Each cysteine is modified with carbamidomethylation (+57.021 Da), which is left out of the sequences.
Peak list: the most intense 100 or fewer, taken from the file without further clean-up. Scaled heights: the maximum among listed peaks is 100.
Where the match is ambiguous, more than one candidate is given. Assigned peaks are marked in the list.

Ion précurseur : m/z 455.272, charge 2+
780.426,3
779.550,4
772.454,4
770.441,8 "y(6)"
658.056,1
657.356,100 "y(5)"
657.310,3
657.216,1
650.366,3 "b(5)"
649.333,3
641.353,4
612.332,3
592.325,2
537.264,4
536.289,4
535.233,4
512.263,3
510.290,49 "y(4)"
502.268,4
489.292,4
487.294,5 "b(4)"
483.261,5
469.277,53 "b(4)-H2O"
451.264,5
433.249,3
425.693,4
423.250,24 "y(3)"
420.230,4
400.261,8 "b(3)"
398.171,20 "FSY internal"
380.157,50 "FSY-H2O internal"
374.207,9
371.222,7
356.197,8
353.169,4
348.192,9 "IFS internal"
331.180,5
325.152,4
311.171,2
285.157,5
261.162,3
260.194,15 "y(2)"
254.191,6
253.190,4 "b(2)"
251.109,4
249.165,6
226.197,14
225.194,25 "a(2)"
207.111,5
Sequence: (+26.02)-IIFSYIK (probable, 90%)
Modifications: an acetaldehyde adduct on the N-terminus; Theoretical neutral mass: 908.5371 Da; Backbone bonds with an ion: 5 of 6; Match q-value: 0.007; Protein's organism: Mus musculus; Residues whose order the peaks leave open: I6-K7

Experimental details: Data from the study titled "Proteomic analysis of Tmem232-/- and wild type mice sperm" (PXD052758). The sample derives from Mus musculus. Sample conditions: material: sperm from caudal epididymis; time: 8 weeks old; multiplexed genotypes: Tmem232 knockout and wild type. Proteins were proteolysed with trypsin. Instrument used: timsTOF Pro. Processing: isotope clusters collapsed and converted to charge 1; other peaks left as measured.